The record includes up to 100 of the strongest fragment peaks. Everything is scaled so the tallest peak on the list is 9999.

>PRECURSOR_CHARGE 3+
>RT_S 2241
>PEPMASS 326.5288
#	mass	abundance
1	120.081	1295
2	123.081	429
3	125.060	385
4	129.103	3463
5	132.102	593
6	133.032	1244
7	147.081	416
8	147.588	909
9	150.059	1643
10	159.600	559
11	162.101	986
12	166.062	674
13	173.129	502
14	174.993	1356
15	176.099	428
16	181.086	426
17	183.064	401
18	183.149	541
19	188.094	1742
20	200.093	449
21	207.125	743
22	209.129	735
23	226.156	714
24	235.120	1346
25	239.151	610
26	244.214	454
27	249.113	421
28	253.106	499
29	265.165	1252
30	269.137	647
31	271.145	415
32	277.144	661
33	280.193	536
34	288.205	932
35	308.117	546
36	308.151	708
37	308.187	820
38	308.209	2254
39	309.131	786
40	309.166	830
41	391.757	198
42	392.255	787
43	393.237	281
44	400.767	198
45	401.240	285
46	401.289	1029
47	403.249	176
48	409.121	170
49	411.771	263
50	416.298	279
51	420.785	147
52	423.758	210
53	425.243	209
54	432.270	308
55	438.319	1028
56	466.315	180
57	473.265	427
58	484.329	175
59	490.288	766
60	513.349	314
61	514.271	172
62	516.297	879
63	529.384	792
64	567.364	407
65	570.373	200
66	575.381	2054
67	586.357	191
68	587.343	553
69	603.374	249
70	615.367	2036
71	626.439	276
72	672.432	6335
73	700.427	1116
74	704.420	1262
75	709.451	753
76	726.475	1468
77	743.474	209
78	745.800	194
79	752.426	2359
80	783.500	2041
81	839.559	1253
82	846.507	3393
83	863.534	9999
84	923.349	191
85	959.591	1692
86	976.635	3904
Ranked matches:
1. KPHVRPIM: 0.90
Modified residues: none; Elemental formula: C44H76N14O9S; Monoisotopic mass: 976.5640 Da; Intensity explained: 11%; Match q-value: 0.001; Protein match: Importin-8 (IPO8, O15397); Stretches of unproven order: R5-I7
Interpreted peaks: 752.426 -> y6 | 615.367 -> y5 | 150.059 -> y1 | 516.297 -> y4 | 308.187 -> y5++ | 209.129 -> b2-NH3 | 226.156 -> b2 | 425.243 -> y7++
Apparently also in the isolation window: HRGPKIRL, 3+, precursor 326.21. Ions: 132.102 -> y1 | 288.205 -> y2 | 401.289 -> y3 | 529.384 -> y4 | 626.439 -> y5 | 839.559 -> y7

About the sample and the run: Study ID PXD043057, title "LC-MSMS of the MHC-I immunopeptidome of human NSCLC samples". Taxon: Homo sapiens. Proteolytic digestion was not part of the sample preparation. Recorded on orbitrap.